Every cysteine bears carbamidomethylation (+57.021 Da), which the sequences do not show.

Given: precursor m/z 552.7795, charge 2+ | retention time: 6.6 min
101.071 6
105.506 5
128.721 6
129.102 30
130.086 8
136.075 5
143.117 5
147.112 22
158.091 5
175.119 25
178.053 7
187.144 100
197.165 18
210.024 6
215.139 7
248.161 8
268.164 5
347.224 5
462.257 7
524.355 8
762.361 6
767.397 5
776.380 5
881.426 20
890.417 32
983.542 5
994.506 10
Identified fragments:
147.112 y1 +K
248.161 y2 +T
347.224 y3 +V
462.257 y4 +S(fo)
776.380 y7 +AQD
890.417 y8 +N
215.139 b2 +TI
129.102 y1-H2O
130.086 y1-NH3
187.144 a2
101.071 imm Q
Possible peptides:
- TINAQDS(fo)VTK 0.85
Modifications: formylation on S7
Theoretical neutral mass: 1103.5459 Da
Matched intensity: 62%
Cleavages seen: 6 of 9
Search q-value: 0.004
Protein: Actin-related protein 3 (arpC, P42528)

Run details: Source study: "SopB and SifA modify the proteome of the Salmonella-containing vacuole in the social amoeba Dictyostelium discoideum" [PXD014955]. Species listed for the study: Dictyostelium discoideum and Salmonella enterica subsp. enterica serovar Typhimurium str. 14028S. Sample conditions: fraction: gel slice 6. enzyme=trypsin. Run on Q Exactive, fragmented with HCD.